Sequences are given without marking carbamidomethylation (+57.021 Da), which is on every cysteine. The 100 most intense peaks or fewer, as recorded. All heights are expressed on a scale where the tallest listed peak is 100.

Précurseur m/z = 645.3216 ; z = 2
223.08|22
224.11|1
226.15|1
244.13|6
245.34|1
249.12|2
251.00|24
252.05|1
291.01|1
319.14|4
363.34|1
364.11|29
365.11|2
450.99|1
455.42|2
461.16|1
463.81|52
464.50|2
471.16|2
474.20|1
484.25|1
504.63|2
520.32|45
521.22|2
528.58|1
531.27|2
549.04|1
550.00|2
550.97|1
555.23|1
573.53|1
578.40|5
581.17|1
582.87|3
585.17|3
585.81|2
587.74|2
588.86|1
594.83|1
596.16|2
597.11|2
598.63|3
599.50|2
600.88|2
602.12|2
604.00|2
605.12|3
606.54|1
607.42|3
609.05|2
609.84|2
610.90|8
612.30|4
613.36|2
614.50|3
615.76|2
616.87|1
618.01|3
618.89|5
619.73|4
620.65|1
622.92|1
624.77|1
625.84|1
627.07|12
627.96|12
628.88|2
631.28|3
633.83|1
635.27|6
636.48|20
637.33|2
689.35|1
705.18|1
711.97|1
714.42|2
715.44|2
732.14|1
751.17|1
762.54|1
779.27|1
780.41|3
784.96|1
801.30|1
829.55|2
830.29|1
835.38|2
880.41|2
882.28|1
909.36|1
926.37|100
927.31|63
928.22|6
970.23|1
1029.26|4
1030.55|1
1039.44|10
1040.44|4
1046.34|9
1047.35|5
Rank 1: SYLPDENNLPK
Probability correct: 0.99
Modified residues: none
Formula: C57H88N14O20
Calculated monoisotopic mass: 1288.6299 Da
Share of listed intensity explained: 67%
Bond coverage: 4 of 10
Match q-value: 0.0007
Precursor neutral mass: 1288.629 Da
Fragment ions:
223.08 a2
244.13 y2
251.00 b2
364.11 b3
365.11 b3 iso1
463.81 y8++
520.32 y9++
585.17 y5
636.48 p-H2O++
926.37 y8
927.31 y8 iso1
1039.44 y9
1040.44 y9 iso1
1046.34 b9
1047.35 b9 iso1

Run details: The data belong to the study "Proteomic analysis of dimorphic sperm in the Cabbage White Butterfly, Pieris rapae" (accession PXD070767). The biological material was derived from Pieris rapae rapae. The study characterizes the sperm proteome of the Cabbage White butterfly, comparing fertilizing eupyrene sperm with anucleate apyrene sperm. Sperm morphs were separated by panning from wild-caught adult males, pooled three males per biological replicate (six per morph), and analyzed label-free with technical replicates. The sample: health: wild-caught adult male. The peptides result from digestion with trypsin. Mass spectrometer Orbitrap Fusion Lumos, fragmentation CID. Fragment tolerance: 0.5 m/z.